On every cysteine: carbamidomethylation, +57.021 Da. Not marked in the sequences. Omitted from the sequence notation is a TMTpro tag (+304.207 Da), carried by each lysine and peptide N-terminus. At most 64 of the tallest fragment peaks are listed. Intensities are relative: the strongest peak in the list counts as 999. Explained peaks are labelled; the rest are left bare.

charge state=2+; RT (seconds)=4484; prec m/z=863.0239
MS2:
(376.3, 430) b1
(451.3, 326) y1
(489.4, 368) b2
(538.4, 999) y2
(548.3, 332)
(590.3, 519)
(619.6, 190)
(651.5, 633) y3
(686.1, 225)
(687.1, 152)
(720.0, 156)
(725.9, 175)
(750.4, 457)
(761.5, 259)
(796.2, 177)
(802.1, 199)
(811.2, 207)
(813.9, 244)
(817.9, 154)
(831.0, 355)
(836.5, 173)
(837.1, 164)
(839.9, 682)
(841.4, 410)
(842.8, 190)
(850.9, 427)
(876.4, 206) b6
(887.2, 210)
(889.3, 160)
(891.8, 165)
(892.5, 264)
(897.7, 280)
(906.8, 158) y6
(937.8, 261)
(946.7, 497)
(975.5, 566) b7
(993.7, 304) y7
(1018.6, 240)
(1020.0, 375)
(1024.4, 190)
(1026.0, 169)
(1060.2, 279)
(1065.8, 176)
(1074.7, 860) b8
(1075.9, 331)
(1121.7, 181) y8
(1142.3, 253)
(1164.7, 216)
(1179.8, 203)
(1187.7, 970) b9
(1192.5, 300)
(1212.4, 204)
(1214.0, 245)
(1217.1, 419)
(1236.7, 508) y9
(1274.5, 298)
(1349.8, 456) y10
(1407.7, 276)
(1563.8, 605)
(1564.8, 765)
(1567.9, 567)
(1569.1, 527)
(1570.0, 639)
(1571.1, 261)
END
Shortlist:
  AIS(fo)QSGVVISK, 85%
  something else, 15%
Precursor error: +0.2 ppm
Intensity explained: 31%
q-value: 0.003
From protein: Carboxylesterase 3A (Ces3a, Q63880)
Location: 254-264
Taxon: Mus musculus

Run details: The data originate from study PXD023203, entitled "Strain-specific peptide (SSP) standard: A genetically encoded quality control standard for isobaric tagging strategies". Species sampled: Mus musculus. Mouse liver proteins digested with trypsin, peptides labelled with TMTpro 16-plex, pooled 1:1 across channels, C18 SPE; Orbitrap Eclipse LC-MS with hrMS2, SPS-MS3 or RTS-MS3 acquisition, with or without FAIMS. Sample details: material: liver; mixed channels: liver from 8 mouse strains (129S1/SvImJ, A/J, C57BL/6J, CAST/EiJ, NOD/ShiLtJ, NZO/HlLtJ, PWK/PhJ, WSB/EiJ). Digestion was done with trypsin. Setup: Orbitrap Eclipse, CID. The fragment scans are low resolution (about ±0.5 m/z).